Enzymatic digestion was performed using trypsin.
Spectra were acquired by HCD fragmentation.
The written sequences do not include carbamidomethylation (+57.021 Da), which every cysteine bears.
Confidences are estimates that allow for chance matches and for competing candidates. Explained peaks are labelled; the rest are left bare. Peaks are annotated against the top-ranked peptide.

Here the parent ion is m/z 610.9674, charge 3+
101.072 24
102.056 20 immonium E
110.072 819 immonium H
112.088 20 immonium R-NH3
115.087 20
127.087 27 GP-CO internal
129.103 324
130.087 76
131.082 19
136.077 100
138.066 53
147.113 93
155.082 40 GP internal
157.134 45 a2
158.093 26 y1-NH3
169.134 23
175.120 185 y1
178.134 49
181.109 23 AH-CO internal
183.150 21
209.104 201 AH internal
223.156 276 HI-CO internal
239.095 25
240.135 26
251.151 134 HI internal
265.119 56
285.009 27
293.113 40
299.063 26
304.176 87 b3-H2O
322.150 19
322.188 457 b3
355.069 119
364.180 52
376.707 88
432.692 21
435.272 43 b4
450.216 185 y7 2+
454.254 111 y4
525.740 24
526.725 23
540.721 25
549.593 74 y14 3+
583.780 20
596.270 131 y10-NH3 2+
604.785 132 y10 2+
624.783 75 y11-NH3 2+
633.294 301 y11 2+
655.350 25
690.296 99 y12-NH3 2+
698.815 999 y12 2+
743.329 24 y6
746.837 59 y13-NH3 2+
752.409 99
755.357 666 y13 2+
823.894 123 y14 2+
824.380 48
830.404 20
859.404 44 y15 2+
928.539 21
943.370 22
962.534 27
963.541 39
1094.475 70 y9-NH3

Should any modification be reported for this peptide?
None.

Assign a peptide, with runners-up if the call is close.
IAHIMGPPDRCEHAAR
Confidence: high, 99%